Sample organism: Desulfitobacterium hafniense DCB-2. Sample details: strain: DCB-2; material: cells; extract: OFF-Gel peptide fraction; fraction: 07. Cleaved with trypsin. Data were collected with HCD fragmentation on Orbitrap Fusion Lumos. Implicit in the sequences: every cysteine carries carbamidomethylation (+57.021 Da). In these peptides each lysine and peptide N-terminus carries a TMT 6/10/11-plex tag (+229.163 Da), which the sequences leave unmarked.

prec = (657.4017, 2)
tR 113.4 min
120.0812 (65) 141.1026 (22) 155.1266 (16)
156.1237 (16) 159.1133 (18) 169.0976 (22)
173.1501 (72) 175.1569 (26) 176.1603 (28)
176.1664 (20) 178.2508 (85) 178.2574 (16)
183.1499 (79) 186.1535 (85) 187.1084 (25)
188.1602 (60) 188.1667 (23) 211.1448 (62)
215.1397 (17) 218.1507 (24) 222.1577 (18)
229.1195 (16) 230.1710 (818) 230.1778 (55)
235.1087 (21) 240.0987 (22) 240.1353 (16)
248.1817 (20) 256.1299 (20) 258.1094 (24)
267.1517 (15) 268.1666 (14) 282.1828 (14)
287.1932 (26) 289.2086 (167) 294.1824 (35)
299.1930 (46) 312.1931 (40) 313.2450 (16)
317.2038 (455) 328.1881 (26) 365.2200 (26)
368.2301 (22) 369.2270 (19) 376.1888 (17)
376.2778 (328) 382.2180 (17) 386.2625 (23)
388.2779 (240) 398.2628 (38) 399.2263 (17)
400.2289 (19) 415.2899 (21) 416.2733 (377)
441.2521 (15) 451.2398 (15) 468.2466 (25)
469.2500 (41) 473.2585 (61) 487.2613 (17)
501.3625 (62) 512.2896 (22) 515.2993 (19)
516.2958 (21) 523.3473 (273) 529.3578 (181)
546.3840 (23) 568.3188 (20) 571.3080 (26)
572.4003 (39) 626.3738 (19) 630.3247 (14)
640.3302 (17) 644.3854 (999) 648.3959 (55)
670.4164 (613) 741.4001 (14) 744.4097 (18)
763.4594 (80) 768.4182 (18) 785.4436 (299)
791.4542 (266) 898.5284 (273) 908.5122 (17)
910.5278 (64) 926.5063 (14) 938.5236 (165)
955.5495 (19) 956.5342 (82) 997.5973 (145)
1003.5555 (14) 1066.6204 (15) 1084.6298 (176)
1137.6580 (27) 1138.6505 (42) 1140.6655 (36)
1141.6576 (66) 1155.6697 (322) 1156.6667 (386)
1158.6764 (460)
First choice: SVLDFFK - very strong, 99%
Theoretical neutral mass: 1312.7797 Da
Error: +7.0 ppm
Explained intensity: 64%
Bonds covered: 6 of 6
Species: Desulfitobacterium hafniense
Annotated peaks: y(1) +K (376.2778), y(2) +F (523.3473), y(3) +F (670.4164), y(4) +D (785.4436), y(5) +L (898.5284), y(6) +V (997.5973), b(1) +S (317.2038), b(2) +V (416.2733), b(3) +L (529.3578), b(4) +D (644.3854), b(5) +F (791.4542), b(6) +F (938.5236), y(4)-NH3 (768.4182), y(5)-NH3++ (441.2521), b(2)-H2O (398.2628), b(4)-H2O (626.3738), a(1) (289.2086), a(2) (388.2779), a(3) (501.3625), a(5) (763.4594), a(6) (910.5278), precursor-H2O++ (648.3959), int(LD) (229.1195), int(VLD) (328.1881), int(LDF) (376.1888), F immonium (120.0812), whole tag (230.1710)